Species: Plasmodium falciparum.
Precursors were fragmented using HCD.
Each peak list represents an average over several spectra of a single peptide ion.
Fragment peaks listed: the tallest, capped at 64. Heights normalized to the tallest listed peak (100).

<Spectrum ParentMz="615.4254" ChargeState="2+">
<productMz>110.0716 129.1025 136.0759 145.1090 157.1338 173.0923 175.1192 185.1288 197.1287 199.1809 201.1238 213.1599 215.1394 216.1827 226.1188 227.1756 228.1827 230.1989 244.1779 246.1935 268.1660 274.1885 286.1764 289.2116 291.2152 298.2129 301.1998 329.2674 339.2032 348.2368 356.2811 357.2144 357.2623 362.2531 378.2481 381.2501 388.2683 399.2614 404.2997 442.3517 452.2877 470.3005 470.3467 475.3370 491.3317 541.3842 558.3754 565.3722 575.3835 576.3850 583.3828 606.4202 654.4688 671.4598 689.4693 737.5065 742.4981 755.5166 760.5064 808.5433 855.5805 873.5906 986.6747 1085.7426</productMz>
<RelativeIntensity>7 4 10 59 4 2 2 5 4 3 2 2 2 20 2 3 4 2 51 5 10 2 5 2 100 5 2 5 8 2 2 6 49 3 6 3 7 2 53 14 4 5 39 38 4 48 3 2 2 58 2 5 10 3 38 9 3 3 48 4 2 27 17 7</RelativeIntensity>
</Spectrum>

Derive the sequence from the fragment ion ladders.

Since the precursor at m/z 615.4254 has charge 2+, its neutral mass is 1228.836 Da.

y ladder as read from the C-terminus, with water plus a proton (19.018) as the base:
y1 291.2152: +272.1974 = K(+144.10)
y2 404.2997: +113.0845 = L/I
y3 475.3370: +71.0373 = A
y4 576.3850: +101.0480 = T
y5 689.4693: +113.0843 = L/I
y6 760.5064: +71.0371 = A
y7 873.5906: +113.0842 = L/I
y8 986.6747: +113.0841 = L/I
Gap from the last y ion to MH+: 243.17 = V with the terminal +144.10

For the b series, read from the N-terminus and start from a proton (1.007):
b1 244.1779: +243.1706 = V with the terminal +144.10
b2 357.2623: +113.0844 = L/I
b3 470.3467: +113.0844 = L/I
b4 541.3842: +71.0375 = A
b5 654.4688: +113.0846 = L/I
b6 755.5166: +101.0478 = T
Gap between the last b ion and the whole peptide (MH+, less water): 456.32 = unidentified residues

Calculated mass 1228.836 Da; matched peptide [iTRAQ4plex]-VIIALTAIK[iTRAQ4plex]. The steps do not tell L from I, so the letters chosen there are not shown by the ladders.

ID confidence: secure, 99%
Assignments:
145.1090  cleaved tag
157.1338  int(IA-CO)
173.0923  int(TA)
185.1288  int(IA)
197.1287  int(LT-H2O)
199.1809  int(II-CO)
215.1394  int(LT)
216.1827  a1
227.1756  int(II)
244.1779  b1
268.1660  int(ALT-H2O)
274.1885  y1-NH3
286.1764  int(ALT)
291.2152  y1
298.2129  int(IIA)
329.2674  a2
357.2144  int(ALTA)
357.2623  b2
399.2614  int(IALT)
404.2997  y2
442.3517  a3
470.3467  b3
475.3370  y3
541.3842  b4
558.3754  y4-H2O
576.3850  y4
606.4202  parent-H2O++
654.4688  b5
671.4598  y5-H2O
689.4693  y5
737.5065  b6-H2O
742.4981  y6-H2O
755.5166  b6
760.5064  y6
808.5433  b7-H2O
855.5805  y7-H2O
873.5906  y7
986.6747  y8